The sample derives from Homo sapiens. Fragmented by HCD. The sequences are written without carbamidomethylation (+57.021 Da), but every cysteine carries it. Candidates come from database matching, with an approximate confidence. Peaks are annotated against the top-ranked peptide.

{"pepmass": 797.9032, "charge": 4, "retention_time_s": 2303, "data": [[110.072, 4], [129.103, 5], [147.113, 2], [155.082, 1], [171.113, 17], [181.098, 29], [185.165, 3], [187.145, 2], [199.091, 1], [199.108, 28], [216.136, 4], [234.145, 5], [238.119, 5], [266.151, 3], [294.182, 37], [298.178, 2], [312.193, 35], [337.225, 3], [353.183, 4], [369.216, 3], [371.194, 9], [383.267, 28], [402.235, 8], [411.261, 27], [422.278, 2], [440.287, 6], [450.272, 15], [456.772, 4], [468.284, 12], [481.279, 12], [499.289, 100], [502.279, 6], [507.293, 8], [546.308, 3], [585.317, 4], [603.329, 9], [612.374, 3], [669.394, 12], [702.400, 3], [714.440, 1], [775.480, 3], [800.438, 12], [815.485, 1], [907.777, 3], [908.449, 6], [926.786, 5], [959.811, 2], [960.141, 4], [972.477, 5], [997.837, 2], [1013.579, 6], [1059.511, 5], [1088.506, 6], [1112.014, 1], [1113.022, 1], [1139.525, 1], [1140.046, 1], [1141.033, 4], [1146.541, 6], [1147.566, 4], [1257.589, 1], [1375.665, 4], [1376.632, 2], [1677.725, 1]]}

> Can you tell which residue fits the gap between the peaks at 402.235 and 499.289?
That is a gap of 97.054, so it matches proline (P) (residue mass 97.053).

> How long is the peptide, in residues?
Residues: 31.

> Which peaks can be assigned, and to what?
[(147.113, "y1 +K"), (234.145, "y2 +S"), (402.235, "y4 +PA"), (499.289, "y5 +P"), (612.374, "y6 +L"), (669.394, "y7 +G"), (800.438, "y8 +M"), (972.477, "y10 +GD"), (1059.511, "y11 +S"), (1146.541, "y12 +S"), (1375.665, "y14 +TQ"), (1088.506, "y21²⁺"), (907.777, "y26³⁺"), (926.786, "y27³⁺ +G"), (959.811, "y28³⁺ +V"), (199.108, "b2 +PT"), (312.193, "b3 +L"), (411.261, "b4 +V"), (468.284, "b5 +G"), (775.480, "b8 +PPL"), (456.772, "b9²⁺ +H"), (1013.579, "b10 +T"), (507.293, "b10²⁺"), (129.103, "y1-H2O"), (216.136, "y2-H2O"), (481.279, "y5-H2O"), (298.178, "y6-NH3²⁺"), (1257.589, "y13-NH3"), (181.098, "b2-H2O"), (294.182, "b3-H2O"), (450.272, "b5-H2O"), (171.113, "a2"), (383.267, "a4"), (440.287, "a5"), (155.082, "internal GP"), (266.151, "internal PPA"), (353.183, "internal PPAS"), (546.308, "internal PPLHT"), (110.072, "imm(H)"), (960.141, "y28³⁺ M+1")]

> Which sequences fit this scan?
PTLVGPPLHTPETEESKTQSSGDMGLPPASK (99%)

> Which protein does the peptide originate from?
Phosphatidate phosphatase LPIN3 (LPIN3, Q9BQK8), residues 314 to 344.

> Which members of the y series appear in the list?
y1, y2, y4, y5, y6, y7, y8, y10, y11, y12, y14, y21, y26, y27 and y28.

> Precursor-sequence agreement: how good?
The calculated m/z comes out at 797.9000, for an error of +4.1 ppm.